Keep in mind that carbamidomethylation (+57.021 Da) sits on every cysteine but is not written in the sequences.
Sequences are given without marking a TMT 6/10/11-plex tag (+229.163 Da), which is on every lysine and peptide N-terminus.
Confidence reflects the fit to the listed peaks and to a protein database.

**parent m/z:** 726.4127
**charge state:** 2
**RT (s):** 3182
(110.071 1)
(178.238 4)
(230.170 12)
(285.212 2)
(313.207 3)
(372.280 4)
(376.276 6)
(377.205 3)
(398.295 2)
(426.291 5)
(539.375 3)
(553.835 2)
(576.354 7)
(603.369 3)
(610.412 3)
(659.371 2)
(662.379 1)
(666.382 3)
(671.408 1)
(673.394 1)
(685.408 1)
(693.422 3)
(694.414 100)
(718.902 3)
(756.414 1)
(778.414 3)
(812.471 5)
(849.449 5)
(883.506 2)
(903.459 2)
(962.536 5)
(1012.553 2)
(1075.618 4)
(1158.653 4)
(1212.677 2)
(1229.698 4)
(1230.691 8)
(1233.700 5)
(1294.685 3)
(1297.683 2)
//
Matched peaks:
parent-64^2 694.414
whole tag 230.170
y3 576.354
y1 376.276
y6 849.449
b6-64 812.471
b2-64 426.291
y7 962.536
y8 1075.618
y5 778.414
b4-64 610.412
b3-64 539.375
b3 603.369
b1 377.205
b8-64 1012.553
b7-64 883.506
Possible peptides: {"M[Oxidation]ILASDAEK": "99%"}
PTMs: oxidation on M1
Molecular formula: C57[13C]8H112N12[15N]2O20S
Matched intensity: 73%
Cleavages seen: 6 of 8
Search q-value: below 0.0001
From protein: Inter-alpha-trypsin inhibitor heavy chain 4 (ITIH4, A0ABI7XZM6)
Observed mass: 1450.811 Da

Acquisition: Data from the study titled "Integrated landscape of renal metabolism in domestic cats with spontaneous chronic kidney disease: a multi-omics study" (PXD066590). The sample was sourced from Felis catus. Sample conditions: material: kidney cortex. Proteins were proteolysed with trypsin. For these measurements the instrument was Orbitrap Fusion Lumos.